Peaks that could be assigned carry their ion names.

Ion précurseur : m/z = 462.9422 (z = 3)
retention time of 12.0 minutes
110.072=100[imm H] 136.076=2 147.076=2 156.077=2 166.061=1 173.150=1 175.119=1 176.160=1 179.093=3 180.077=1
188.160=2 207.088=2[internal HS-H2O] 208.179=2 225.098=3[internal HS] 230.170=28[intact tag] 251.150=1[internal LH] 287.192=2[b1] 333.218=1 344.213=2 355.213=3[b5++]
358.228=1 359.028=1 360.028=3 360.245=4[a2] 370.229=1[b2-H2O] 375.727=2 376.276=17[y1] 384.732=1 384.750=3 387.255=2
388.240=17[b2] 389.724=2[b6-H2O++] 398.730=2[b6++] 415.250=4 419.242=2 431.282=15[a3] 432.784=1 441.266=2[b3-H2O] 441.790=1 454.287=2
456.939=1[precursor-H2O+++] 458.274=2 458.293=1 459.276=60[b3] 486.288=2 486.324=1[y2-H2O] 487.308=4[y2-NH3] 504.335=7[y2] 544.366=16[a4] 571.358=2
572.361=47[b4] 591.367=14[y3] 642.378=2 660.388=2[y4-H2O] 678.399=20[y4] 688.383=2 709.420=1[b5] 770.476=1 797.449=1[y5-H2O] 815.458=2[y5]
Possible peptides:
1) [+229.1629]-GTALHSSQK[+229.1629] (confidence 0.99)
PTMs: a TMT 6/10/11-plex tag on the N-terminus and a TMT 6/10/11-plex tag on K9; Molecular formula: C54[13C]8H105N15[15N]2O18; Calculated monoisotopic mass: 1385.8033 Da; Bonds covered: 8 of 8; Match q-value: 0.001; Protein's organism: Homo sapiens

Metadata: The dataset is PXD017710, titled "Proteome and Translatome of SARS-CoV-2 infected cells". Sample: Homo sapiens. Human cells were infected with SARS-CoV-2 and their proteome and translatome were profiled at 2, 6, 10 and 24 hours after infection. Samples were multiplexed with TMT labelling, with a bridge channel of control sample, and the pooled multiplex was fractionated by high-pH reversed-phase chromatography. Recorded for this sample: run type: fraction series; material: cells; fraction: 7. Digestion was done with trypsin. Instrument and fragmentation method: Q Exactive HF, HCD.